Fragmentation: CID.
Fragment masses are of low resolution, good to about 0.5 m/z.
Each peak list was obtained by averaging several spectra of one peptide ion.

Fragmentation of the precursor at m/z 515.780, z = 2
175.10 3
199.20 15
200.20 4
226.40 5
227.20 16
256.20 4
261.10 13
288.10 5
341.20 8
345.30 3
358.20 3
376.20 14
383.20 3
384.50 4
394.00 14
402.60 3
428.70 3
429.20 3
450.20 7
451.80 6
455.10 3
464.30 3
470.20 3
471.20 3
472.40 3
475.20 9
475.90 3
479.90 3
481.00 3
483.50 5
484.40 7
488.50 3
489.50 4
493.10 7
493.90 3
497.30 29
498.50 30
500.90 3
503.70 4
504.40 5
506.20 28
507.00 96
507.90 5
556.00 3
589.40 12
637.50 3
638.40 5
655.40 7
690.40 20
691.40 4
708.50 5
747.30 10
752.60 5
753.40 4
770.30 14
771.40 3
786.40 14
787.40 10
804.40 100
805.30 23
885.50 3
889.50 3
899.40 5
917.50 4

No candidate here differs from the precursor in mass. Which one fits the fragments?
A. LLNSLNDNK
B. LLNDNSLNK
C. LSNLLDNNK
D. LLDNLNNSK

LLNSLNDNK (A). Counting the matched b and y ions gives 12 for A, 10 for B, 4 for C and 6 for D.

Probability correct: 98%
Ions assigned: y2 261.10, y3 376.20, y6 690.40, y7 804.40, y8 917.50, b2 227.20, b3 341.20, b6 655.40, b7 770.30, y3-H2O 358.20, y7-H2O 786.40, y8-H2O 899.40, b6-NH3 638.40, a2 199.20, prec-H2O 2+ 507.00, y6 iso1 691.40, b7 iso1 771.40, y7 iso1 805.30